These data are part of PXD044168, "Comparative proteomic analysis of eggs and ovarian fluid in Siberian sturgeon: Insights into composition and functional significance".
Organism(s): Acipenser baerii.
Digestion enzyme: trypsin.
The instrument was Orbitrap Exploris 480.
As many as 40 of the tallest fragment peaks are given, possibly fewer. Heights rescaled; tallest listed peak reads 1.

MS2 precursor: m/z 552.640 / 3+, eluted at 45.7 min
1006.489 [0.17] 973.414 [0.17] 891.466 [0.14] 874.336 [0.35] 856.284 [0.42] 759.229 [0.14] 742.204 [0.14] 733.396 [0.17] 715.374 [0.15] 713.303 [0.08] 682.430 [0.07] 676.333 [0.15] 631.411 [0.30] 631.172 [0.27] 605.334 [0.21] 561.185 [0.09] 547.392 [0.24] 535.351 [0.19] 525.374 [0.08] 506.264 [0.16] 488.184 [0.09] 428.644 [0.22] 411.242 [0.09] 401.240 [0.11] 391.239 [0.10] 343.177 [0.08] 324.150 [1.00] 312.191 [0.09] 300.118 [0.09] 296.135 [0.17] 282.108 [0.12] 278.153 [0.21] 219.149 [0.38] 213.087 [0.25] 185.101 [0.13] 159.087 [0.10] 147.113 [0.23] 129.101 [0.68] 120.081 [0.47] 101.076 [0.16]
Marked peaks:
m/z 147.113: y_1 +K
m/z 278.153: y_2 +M
m/z 391.239: y_3 +I
m/z 506.264: y_4 +N(deam)
m/z 605.334: y_5 +V
m/z 733.396: y_6 +Q
m/z 891.466: y_8 +SA
m/z 1006.489: y_9 +D
m/z 535.351: b_5-H2O
Likeliest peptide: KTPLLPDSAQVN(deam)IMK [0.50] or KTPILPDSAQVN(deam)IMK [0.50]
I/L variants: identical fragment masses.